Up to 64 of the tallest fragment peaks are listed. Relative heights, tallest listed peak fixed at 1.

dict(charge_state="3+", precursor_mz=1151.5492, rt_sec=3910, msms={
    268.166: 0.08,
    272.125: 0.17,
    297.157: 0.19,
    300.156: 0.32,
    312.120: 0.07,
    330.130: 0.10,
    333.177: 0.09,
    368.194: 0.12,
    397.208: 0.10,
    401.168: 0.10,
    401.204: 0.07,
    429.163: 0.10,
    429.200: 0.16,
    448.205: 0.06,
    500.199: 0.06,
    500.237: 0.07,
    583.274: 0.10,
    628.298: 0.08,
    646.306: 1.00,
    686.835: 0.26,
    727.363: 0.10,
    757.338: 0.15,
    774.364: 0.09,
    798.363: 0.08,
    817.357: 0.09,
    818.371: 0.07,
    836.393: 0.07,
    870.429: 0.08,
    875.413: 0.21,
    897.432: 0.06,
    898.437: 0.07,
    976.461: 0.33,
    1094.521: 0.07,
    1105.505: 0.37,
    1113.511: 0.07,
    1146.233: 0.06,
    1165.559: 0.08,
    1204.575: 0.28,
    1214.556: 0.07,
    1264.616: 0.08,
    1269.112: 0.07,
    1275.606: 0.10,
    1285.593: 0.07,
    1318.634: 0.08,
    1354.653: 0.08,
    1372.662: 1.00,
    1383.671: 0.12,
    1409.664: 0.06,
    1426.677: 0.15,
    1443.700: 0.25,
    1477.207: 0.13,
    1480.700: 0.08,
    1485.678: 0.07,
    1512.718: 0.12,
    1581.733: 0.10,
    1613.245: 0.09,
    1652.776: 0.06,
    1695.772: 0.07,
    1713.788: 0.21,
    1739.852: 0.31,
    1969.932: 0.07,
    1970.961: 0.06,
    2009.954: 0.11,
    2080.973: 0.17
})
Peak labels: 268.166 int. PAV, 272.125 int. AEA, 297.157 int. PAQ, 300.156 b3, 312.120 int. EAE-H2O, 330.130 int. EAE, 333.177 y3, 368.194 int. PAQA, 397.208 int. PAVE, 401.168 int. EAEA, 401.204 a4, 429.163 int. PTDD, 429.200 b4, 448.205 y4, 500.199 int. PTDDA, 500.237 b5, 583.274 b6-H2O, 628.298 y6-H2O, 646.306 y6, 686.835 y13^2+, 757.338 y7-NH3, 774.364 y7, 817.357 b8, 870.429 y17^2+, 875.413 y8, 976.461 y9, 1105.505 y10, 1165.559 b23-H2O^2+, 1204.575 y11, 1269.112 y24^2+, 1275.606 y12, 1318.634 y25^2+, 1354.653 y13-H2O, 1372.662 y13, 1426.677 y27^2+, 1443.700 y14, 1477.207 y28^2+, 1512.718 y29^2+, 1695.772 b16-H2O, 1713.788 b16, 1739.852 y17, 1969.932 y19, 2080.973 b20
Possible identities:
1. VEAEATSEVETVTHTEPAQAPAVETTQPTDDAK: confident, 99%
Error: +4.1 ppm
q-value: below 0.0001
Protein: A kinase (PRKA) anchor protein 12b (akap12b, A0A0R4IC31)
Residues: 373-405
Taxon: Danio rerio
Observed mass: 3451.626 Da
Residues the ladder does not order: V1-A3, S7-E8, E10-H14, T15-E16, P17-Q19, P28-T29, D31-K33

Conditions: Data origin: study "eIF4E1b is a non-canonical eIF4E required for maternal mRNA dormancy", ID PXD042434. Origin (species): Danio rerio. Cleaved with trypsin. Fragmentation: HCD.